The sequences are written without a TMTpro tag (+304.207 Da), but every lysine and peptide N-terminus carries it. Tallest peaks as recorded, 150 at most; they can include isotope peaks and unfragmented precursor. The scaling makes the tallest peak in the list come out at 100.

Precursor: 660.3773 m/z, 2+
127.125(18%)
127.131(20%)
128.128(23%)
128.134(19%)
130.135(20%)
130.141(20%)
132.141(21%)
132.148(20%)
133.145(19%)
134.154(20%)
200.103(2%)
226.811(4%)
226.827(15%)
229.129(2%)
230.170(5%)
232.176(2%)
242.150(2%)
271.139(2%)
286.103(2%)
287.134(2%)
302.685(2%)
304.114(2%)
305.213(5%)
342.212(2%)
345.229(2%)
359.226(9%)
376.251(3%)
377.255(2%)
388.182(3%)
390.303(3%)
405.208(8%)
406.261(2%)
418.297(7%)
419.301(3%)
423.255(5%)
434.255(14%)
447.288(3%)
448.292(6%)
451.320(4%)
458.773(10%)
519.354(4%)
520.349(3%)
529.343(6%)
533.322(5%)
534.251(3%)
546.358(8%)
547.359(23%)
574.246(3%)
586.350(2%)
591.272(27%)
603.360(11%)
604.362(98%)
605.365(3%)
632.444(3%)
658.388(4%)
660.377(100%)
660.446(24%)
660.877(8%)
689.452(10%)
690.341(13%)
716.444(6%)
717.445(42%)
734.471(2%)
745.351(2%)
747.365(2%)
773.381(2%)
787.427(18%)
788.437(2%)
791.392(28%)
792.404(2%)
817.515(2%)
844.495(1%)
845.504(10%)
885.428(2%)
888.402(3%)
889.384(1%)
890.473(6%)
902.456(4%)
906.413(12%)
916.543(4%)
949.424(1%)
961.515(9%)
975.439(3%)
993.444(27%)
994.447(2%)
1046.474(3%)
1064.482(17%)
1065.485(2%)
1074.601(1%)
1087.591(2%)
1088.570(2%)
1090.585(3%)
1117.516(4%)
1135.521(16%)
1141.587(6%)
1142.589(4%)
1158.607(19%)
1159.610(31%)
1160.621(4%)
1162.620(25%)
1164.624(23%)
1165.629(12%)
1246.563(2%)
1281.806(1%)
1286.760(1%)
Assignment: IDEEVALAR
Confidence: 0.90
Not ruled out: none found
Modified residues: only the fixed ones
Theoretical neutral mass: 1318.7417 Da
Explained intensity: 36%
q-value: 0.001
Taxon: Bdellovibrio bacteriovorus
Residues the ladder does not order: A8-R9
Identified fragments: 127.13 (reporter ion), 127.13 (reporter ion), 128.13 (reporter ion), 128.13 (reporter ion), 130.14 (reporter ion), 130.14 (reporter ion), 132.14 (reporter ion), 132.15 (reporter ion), 133.15 (reporter ion), 134.15 (reporter ion), 229.13 (y2-NH3), 305.21 (cleaved tag), 342.21 (y3-NH3), 390.30 (a1), 418.30 (b1), 419.30 (b1 iso1), 529.34 (y5), 533.32 (b2), 658.39 (y6), 660.38 (prec++), 660.88 (prec++ iso1), 787.43 (y7), 788.44 (y7 iso1), 885.43 (y8-NH3), 890.47 (b5), 902.46 (y8), 961.52 (b6), 1074.60 (b7)
Further peaks fit a co-eluting peptide: ELGIQAASDTVGETER, 3+, precursor 660.68. Ions: 405.21 (y3), 534.25 (y4), 591.27 (y5), 604.36 (b3), 690.34 (y6), 717.45 (b4), 845.50 (b5), 906.41 (y8), 916.54 (b6), 993.44 (y9), 1064.48 (y10), 1135.52 (y11)

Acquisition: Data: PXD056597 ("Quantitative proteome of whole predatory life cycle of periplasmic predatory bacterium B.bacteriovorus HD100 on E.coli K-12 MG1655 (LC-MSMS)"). Source species: Bdellovibrio bacteriovorus HD100. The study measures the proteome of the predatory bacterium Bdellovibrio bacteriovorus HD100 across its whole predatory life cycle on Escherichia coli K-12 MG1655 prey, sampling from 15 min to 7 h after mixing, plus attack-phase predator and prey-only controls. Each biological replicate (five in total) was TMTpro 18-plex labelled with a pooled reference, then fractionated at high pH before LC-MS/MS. Sample details: strain: HD100 and K-12 MG1655; material: cell pellet; genotype: wild type; medium: Ca/HEPES buffer. The proteins had been digested by trypsin. Spectra were acquired on Orbitrap Fusion Lumos.